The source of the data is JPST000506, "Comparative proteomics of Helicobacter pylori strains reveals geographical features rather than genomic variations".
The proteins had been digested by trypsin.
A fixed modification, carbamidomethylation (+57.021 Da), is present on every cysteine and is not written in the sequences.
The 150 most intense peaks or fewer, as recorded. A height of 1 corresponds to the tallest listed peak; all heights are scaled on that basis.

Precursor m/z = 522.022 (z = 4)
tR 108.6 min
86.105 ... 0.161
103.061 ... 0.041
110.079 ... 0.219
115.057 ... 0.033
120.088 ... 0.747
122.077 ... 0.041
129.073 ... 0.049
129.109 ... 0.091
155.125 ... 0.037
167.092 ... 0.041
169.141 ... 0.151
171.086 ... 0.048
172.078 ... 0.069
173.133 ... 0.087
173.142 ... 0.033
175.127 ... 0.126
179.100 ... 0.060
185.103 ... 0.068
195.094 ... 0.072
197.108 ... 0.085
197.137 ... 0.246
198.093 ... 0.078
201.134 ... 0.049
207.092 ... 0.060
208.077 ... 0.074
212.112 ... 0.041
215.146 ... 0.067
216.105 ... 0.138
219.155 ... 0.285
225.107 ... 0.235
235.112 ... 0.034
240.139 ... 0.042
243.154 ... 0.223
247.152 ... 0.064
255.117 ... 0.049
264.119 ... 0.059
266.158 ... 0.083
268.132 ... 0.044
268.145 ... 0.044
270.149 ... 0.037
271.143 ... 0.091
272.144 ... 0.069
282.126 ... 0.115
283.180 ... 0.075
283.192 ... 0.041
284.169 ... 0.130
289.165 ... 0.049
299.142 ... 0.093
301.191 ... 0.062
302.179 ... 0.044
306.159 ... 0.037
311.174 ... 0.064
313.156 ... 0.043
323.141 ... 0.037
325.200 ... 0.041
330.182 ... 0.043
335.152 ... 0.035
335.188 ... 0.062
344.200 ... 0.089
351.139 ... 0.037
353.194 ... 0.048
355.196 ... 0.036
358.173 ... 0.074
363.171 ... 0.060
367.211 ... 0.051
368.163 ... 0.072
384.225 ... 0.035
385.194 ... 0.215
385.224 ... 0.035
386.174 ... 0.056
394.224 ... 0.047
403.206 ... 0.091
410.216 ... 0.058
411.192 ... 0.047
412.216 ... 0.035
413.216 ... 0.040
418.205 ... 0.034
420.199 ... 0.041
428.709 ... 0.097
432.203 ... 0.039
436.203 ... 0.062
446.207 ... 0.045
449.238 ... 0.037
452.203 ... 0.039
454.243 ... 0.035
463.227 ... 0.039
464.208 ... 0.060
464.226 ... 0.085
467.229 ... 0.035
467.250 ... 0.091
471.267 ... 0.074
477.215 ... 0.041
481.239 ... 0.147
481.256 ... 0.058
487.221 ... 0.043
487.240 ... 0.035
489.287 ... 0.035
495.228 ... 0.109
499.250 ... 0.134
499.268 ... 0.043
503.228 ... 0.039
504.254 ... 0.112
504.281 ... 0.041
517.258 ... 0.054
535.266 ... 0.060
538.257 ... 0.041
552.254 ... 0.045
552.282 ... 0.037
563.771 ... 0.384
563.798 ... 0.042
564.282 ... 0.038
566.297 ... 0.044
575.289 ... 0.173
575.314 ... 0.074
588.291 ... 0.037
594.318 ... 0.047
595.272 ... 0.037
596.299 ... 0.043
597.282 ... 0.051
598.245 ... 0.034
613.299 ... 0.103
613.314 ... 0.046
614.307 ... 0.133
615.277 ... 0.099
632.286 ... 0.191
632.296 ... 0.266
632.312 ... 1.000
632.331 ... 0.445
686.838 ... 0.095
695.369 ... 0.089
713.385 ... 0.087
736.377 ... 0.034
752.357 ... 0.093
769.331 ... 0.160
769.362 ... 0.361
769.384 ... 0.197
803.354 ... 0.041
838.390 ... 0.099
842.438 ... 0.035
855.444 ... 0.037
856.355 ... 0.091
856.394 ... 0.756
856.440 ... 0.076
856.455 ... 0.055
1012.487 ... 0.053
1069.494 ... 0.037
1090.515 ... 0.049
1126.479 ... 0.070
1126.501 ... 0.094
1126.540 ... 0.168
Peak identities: 289.17 (y2), 403.21 (y3), 504.25 (y4), 575.29 (y5), 632.31 (y6), 769.36 (y7), 385.19 (y7++), 856.39 (y8), 428.71 (y8++), 1012.49 (y10), 1069.49 (y11), 535.27 (y11++), 1126.54 (y12), 563.77 (y12++), 613.30 (y13++), 686.84 (y14++), 736.38 (y15++), 517.26 (b6), 614.31 (b7), 713.39 (b8), 386.17 (y3-NH3), 487.22 (y4-NH3), 615.28 (y6-NH3), 752.36 (y7-NH3), 838.39 (y8-H2O), 420.20 (y8-NH3++), 311.17 (b4-H2O), 412.22 (b5-H2O), 499.25 (b6-H2O), 596.30 (b7-H2O), 695.37 (b8-H2O), 842.44 (b9-H2O)
Proposed peptides:
  AGSITSPVFVGGGVSHGATNNR - firm
Modified residues: none
Formula: C88H141N29O30
Cleavages seen: 14 of 21
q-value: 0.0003
Precursor neutral mass: 2084.059 Da
Stretches of unproven order: A1-S6, G13-V14, N21-R22